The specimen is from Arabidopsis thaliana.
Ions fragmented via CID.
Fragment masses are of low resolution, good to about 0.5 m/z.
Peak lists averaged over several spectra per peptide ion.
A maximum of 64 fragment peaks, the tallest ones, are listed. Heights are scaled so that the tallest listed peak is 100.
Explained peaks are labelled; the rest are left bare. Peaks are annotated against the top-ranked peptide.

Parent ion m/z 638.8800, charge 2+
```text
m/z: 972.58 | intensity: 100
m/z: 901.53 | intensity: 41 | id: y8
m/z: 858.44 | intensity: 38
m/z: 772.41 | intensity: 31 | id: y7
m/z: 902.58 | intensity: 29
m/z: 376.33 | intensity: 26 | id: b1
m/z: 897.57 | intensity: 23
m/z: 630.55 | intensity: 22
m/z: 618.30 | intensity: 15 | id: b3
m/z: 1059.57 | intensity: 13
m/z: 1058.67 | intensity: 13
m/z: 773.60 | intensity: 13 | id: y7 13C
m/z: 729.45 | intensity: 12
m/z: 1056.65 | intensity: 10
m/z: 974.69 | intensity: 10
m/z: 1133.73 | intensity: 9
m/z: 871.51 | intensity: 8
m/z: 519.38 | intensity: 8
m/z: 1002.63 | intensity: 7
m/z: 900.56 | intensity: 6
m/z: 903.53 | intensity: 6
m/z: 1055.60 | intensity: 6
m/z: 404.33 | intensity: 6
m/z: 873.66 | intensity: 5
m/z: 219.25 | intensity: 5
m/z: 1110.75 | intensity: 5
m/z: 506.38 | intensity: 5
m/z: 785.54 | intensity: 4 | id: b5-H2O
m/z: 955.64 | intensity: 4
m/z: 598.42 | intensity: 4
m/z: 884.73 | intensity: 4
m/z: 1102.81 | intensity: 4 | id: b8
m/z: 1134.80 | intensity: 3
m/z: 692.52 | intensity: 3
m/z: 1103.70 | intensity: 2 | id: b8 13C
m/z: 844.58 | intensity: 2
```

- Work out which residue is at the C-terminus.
  Arginine, symbol R.

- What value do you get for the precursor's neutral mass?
  By the relation M = (m/z − 1.00728) × 2, M is 1275.745 Da.

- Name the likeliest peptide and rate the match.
  [iTRAQ8plex]-AEIANVLSR (very high, 98%)

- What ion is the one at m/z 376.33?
  The ion b1 accounts for m/z 376.33: the first residue (A), charge 1+.